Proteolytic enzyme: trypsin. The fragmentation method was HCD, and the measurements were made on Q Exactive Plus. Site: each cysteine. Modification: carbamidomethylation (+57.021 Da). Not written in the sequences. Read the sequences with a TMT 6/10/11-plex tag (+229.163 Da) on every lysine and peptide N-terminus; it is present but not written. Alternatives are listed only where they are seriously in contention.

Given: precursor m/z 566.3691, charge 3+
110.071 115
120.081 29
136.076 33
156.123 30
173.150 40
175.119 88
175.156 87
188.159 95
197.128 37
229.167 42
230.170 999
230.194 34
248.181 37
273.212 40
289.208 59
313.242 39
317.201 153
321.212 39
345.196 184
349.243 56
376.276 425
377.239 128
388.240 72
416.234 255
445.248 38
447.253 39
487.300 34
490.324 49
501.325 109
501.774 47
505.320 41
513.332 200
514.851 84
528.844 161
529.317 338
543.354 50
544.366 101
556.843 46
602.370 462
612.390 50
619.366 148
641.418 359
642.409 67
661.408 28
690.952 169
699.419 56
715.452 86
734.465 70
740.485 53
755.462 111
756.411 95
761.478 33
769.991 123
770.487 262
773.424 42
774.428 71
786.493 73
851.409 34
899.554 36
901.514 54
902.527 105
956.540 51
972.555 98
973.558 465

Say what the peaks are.
whole tag: 230.170
y1: 376.276
y4: 641.418
y9++: 690.952
b6++: 528.844
b1: 317.201
y3: 544.366
a1: 289.208
b5: 699.419
int(PVVSK): 740.485
y6++: 543.354
b4: 612.390
y4++: 321.212
b9++: 661.408

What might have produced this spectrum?
SPVVSKPPAK
Chance of being right: 99%